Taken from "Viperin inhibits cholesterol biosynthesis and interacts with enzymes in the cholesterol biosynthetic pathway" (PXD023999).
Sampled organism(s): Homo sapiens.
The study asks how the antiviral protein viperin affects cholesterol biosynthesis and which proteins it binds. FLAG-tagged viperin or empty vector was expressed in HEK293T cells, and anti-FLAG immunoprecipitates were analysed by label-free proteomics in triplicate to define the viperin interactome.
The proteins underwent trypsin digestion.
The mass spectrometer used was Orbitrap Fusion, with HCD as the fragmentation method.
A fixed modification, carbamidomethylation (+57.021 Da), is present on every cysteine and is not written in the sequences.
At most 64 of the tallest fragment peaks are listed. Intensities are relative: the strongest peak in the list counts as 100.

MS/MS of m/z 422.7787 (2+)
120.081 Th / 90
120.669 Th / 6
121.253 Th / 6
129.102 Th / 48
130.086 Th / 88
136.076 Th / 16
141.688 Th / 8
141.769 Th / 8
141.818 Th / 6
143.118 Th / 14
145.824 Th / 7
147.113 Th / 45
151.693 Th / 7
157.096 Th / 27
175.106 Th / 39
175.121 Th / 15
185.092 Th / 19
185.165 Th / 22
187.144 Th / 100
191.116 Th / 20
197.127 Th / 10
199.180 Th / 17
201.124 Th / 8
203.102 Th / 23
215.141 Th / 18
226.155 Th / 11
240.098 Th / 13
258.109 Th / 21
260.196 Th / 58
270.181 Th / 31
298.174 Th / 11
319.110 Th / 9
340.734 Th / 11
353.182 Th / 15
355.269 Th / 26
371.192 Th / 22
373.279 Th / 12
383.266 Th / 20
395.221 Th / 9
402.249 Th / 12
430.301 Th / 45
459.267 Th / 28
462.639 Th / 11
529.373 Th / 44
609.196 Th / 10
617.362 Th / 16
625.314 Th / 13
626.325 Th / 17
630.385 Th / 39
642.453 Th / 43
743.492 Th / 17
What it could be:
* TTLVGIIK (prob. 0.99)
PTMs: none; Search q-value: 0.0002; From protein: WASH complex subunit 5 (WASHC5, Q12768); Protein positions: 692-699; Neutral mass: 843.543 Da; Residues whose order the peaks leave open: none
Interpreted peaks:
- y(1)-NH3, 130.086
- y(2), 260.196
- y(1)-H2O, 129.102
- y(1), 147.113
- y(4), 430.301
- y(5), 529.373
- y(6), 642.453
- a(2), 175.106
- internal-LVG, 270.181
- y(3)-H2O, 355.269
- b(2), 203.102
- internal-LVGI, 383.266
- b(2)-H2O, 185.092
- y(3), 373.279
- b(3)-H2O, 298.174